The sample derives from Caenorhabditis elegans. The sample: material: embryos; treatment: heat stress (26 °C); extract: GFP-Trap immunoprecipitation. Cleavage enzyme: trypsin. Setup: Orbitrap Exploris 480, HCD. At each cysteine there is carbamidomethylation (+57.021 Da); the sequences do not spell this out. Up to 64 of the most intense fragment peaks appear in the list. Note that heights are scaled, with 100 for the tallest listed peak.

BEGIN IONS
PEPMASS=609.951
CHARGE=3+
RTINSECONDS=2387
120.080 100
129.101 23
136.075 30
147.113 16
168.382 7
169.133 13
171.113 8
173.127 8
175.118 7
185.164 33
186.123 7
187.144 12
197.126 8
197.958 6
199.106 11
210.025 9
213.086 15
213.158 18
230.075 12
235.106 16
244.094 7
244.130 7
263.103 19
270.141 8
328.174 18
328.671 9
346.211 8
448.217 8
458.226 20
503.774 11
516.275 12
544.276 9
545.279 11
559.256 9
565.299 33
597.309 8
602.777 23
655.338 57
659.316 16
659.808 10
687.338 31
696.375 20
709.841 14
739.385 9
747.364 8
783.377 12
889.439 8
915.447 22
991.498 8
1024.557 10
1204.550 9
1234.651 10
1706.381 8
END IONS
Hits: {"FDFTISSDPAKDAEER": 0.99}
Elemental formula: C79H118N20O30
Calculated mass: 1826.8323 Da
Explained intensity: 33%
Bonds covered: 8 of 15
Taxon: Caenorhabditis elegans
Order taken from the database: F1-D2, S7-D8, P9-A10, K11-E15
Fragment assignments: 120.080 = imm F; 602.777 = y11++; 915.447 = y8; 458.226 = y8++; 263.103 = b2; 659.316 = y12++; 235.106 = a2; 709.841 = y13++; 783.377 = y14++; 559.256 = y10++; 1204.550 = y11; 747.364 = y6; 175.118 = y1